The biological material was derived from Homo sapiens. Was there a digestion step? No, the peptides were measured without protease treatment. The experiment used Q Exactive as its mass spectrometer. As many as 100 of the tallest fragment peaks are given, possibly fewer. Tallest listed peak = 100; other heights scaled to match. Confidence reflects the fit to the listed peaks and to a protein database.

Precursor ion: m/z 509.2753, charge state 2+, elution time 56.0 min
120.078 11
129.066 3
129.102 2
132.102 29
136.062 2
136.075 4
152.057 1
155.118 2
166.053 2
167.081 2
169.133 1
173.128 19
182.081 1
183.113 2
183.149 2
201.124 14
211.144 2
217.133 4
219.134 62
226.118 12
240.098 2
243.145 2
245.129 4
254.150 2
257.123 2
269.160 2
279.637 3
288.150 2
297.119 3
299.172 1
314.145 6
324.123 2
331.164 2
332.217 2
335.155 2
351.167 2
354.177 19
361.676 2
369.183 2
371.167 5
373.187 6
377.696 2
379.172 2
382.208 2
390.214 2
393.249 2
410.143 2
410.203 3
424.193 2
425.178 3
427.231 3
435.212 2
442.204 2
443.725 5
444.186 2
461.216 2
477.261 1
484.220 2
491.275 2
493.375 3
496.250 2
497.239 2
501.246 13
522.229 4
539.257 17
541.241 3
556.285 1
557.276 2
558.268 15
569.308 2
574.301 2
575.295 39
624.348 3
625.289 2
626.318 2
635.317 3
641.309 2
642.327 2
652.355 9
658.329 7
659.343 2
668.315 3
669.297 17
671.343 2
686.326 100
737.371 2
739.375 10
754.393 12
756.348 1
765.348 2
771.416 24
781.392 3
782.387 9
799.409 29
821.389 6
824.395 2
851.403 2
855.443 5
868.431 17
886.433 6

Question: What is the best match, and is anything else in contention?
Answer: FPQQGQISL
ID confidence: 0.95

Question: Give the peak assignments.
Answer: y1 = 132.102; y2-H2O = 201.124; a2 = 217.133; y2 = 219.134; internal PQ = 226.118; b2 = 245.129; internal QQ = 257.123; internal GQI = 299.172; internal QQG = 314.145; y3 = 332.217; internal PQQ = 354.177; b3 = 373.187; internal QGQI = 427.231; internal QQGQ = 442.204; b4-NH3 = 484.220; b4 = 501.246; internal PQQGQ = 539.257; b5-NH3 = 541.241; b5 = 558.268; a6 = 658.329; b6-H2O = 668.315; b6-NH3 = 669.297; b6 = 686.326; a7 = 771.416; b7-H2O = 781.392; b7-NH3 = 782.387; b7 = 799.409; b8-H2O = 868.431

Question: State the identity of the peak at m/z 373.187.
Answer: At m/z 373.187: b3, corresponding to the first 3 residues (FPQ), charge 1+.

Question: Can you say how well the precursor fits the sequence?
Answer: +6.8 ppm, based on a calculated m/z of 509.2718.